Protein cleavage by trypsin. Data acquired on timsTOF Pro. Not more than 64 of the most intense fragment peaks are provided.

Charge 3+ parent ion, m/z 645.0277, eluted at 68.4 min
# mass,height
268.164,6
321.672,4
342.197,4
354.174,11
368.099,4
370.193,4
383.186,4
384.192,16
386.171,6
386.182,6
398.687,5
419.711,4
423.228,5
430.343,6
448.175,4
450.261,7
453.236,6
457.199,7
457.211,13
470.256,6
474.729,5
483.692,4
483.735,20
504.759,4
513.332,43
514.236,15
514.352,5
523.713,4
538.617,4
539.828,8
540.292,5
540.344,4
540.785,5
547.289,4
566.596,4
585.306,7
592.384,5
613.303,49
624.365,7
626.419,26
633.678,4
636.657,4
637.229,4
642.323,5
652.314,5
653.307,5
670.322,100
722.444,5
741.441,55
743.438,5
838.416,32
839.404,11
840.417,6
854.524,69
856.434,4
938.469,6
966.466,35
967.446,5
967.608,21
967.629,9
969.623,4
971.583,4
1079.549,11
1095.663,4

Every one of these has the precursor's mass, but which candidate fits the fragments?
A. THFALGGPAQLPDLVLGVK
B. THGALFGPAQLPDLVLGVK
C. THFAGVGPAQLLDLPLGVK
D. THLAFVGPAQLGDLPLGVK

C; THFAGVGPAQLLDLPLGVK. Matched b and y ions per candidate: 3 for A, 1 for B, 17 for C and 4 for D.

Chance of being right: 99%
Annotation: 670.322 (b7); 854.524 (y8); 741.441 (y7); 613.303 (b6); 513.332 (y5); 966.466 (b10); 838.416 (b9); 626.419 (y6); 967.608 (y9); 483.735 (b10^2); 384.192 (b8^2); 514.236 (b5); 457.211 (b4); 354.174 (int GPAQ); 1079.549 (b11); 539.828 (y10-NH3^2); 585.306 (a6); 386.182 (b3); 470.256 (int QLLD); 268.164 (int PLG); 938.469 (a10); 652.314 (b7-H2O); 474.729 (b10-H2O^2); 419.711 (b9^2); 1095.663 (y10); 342.197 (int LLD)